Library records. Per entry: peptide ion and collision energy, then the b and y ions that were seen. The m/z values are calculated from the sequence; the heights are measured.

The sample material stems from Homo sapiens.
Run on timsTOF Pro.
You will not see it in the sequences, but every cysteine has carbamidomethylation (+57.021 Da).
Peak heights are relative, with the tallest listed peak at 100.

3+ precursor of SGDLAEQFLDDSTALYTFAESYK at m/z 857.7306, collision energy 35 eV
397.208 94 y(3)
444.209 44 b(5)
573.251 57 b(6)
701.310 44 b(7)
845.404 35 y(7)
862.407 36 y(15)++
1121.551 100 y(9)
1192.589 40 y(10)
1450.633 10 b(14)
1563.717 21 b(15)

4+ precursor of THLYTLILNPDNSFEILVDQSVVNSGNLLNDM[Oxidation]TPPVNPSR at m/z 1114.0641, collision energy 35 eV
335.188 78 y(6)++
359.204 93 y(3)
383.714 92 y(7)++
473.247 57 y(4)
565.269 57 y(10)++
616.309 50 b(5)
622.290 63 y(11)++
669.368 87 y(6)
678.832 44 y(12)++
729.393 17 b(6)
741.883 68 b(13)++
766.421 35 y(7)
820.907 33 y(15)++
842.477 30 b(7)
864.423 71 y(16)++
867.468 40 y(8)
879.938 100 b(15)++
936.481 27 b(16)++
955.561 65 b(8)
970.978 89 y(18)++
993.023 39 b(17)++
1020.513 54 y(19)++
1042.557 31 b(18)++
1064.029 38 y(20)++
1069.604 62 b(9)
1128.058 42 y(21)++
1129.531 40 y(10)
1164.099 91 b(20)++
1185.571 78 y(22)++
1207.616 48 b(21)++
1235.106 66 y(23)++
1243.574 17 y(11)

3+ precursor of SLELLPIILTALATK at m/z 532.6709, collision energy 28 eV
330.166 28 b(3)
359.229 46 y(7)++
432.282 51 y(4)
443.250 100 b(4)
503.319 90 y(5)
520.839 57 y(10)++
556.334 32 b(5)
604.366 45 y(6)
653.387 38 b(6)
717.451 24 y(7)
766.471 54 b(7)
830.535 24 y(8)

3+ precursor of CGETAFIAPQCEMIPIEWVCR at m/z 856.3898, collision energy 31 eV
335.150 27 y(2)
434.218 39 y(3)
480.242 77 y(7)++
519.187 39 b(5)
536.784 73 y(8)++
620.297 49 y(4)
666.255 23 b(6)
749.340 33 y(5)
779.339 32 b(7)
850.376 65 b(8)
859.397 58 y(13)++
862.424 28 y(6)
894.915 15 y(14)++
951.457 34 y(15)++
959.477 100 y(7)
1072.561 32 y(8)
1075.488 19 b(10)
1203.601 10 y(9)

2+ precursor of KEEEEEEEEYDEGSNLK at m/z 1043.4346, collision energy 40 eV
516.230 91 b(4)
518.293 84 y(5)
645.273 65 b(5)
647.336 100 y(6)
762.363 62 y(7)
774.315 46 b(6)
925.426 58 y(8)
1032.400 83 b(8)
1054.469 29 y(9)

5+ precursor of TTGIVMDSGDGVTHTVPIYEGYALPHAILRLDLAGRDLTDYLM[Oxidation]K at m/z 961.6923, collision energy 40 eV
260.124 46 b(3)
343.165 31 y(5)++
373.208 100 b(4)
472.277 53 b(5)
570.296 59 y(4)
603.317 25 b(6)
614.306 51 y(10)++
685.323 56 y(5)
1034.446 32 b(11)
1066.004 38 b(21)++
1164.131 27 y(20)++
1220.673 66 y(21)++

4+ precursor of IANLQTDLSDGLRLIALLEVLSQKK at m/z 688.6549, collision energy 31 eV
275.208 32 y(2)
299.171 38 b(3)
403.266 34 y(3)
490.298 67 y(4)
529.334 41 y(9)++
540.314 32 b(5)
603.382 46 y(5)
641.362 51 b(6)
702.451 49 y(6)
755.915 61 b(14)++
812.457 32 b(15)++
831.493 100 y(7)
847.975 10 b(16)++
898.554 42 y(16)++
942.070 50 y(17)++
944.578 16 y(8)
961.060 17 b(18)++
1025.581 58 b(19)++
1056.125 37 y(19)++
1106.649 40 y(20)++
1128.553 46 b(11)
1170.678 29 y(21)++

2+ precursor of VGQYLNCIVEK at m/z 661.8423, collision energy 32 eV
276.155 78 y(2)
285.156 70 b(3)
375.224 58 y(3)
448.219 63 b(4)
488.308 51 y(4)
561.303 43 b(5)
648.339 100 y(5)
762.381 70 y(6)
835.377 55 b(7)
875.466 75 y(7)
948.461 20 b(8)
1038.529 64 y(8)
1047.529 45 b(9)
1166.587 43 y(9)
1176.572 23 b(10)
1223.609 6 y(10)

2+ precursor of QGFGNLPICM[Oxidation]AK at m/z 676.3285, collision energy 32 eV
333.156 89 b(3)
365.185 52 y(3)
390.177 48 b(4)
504.220 53 b(5)
525.216 80 y(4)
617.304 71 b(6)
638.300 67 y(5)
714.357 51 b(7)
735.353 100 y(6)
848.437 40 y(7)
962.480 72 y(8)
987.472 41 b(9)
1019.501 40 y(9)
1134.507 60 b(10)
1166.570 68 y(10)

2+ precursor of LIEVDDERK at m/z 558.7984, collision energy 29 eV
227.175 24 b(2)
303.214 15 y(2)
356.218 37 b(3)
432.257 43 y(3)
455.286 11 b(4)
547.283 55 y(4)
570.313 9 b(5)
662.310 100 y(5)
685.340 22 b(6)
761.379 45 y(6)
814.383 2 b(7)
890.421 59 y(7)
970.484 10 b(8)
1003.505 11 y(8)

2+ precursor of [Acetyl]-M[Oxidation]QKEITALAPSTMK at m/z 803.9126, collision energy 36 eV
446.207 100 b(3)
466.233 39 y(4)
563.286 72 y(5)
575.249 47 b(4)
634.323 26 y(6)
688.333 27 b(5)
747.407 48 y(7)
789.381 25 b(6)
818.444 45 y(8)
860.418 26 b(7)
919.492 22 y(9)
1032.576 35 y(10)
1044.539 9 b(9)
1161.618 15 y(11)

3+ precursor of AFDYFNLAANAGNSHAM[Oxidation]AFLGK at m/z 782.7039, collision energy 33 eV
334.140 71 b(3)
497.203 30 b(4)
644.271 40 b(5)
738.357 100 y(15)++
753.396 45 y(7)
851.920 74 y(17)++
890.455 42 y(8)
925.454 73 y(18)++
1006.986 64 y(19)++
1064.500 36 y(20)++

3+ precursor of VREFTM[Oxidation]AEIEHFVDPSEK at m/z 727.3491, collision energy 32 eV
426.208 61 b(7)++
460.240 78 y(4)
479.735 56 y(8)++
490.729 60 b(8)++
575.267 33 y(5)
600.798 53 y(10)++
633.336 43 b(5)
674.336 53 y(6)
680.322 25 b(11)++
700.838 72 y(12)++
753.856 48 b(12)++
780.371 23 b(6)
803.390 16 b(13)++
821.404 25 y(7)
851.408 48 b(7)
860.904 100 b(14)++
958.463 39 y(8)
962.935 12 y(16)++
1017.467 31 b(17)++
1087.505 15 y(9)
1093.535 28 b(9)
1222.577 26 b(10)

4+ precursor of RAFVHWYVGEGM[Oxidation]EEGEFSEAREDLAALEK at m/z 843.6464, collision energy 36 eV
306.174 84 b(5)++
399.214 83 b(6)++
474.282 62 b(4)
480.746 91 b(7)++
530.280 52 b(8)++
558.306 65 y(10)++
558.791 89 b(9)++
611.341 35 b(5)
623.312 70 b(10)++
644.398 39 y(6)
666.344 88 y(12)++
725.340 84 b(12)++
739.878 86 y(13)++
789.862 48 b(13)++
832.910 100 y(15)++
897.431 39 y(16)++
960.484 25 b(7)
961.953 63 y(17)++
1063.981 82 y(19)++
1064.465 39 b(18)++
1116.574 37 b(9)
1128.502 66 y(20)++
1128.986 68 b(19)++
1157.013 62 y(21)++
1288.079 75 y(23)++
1381.119 43 y(24)++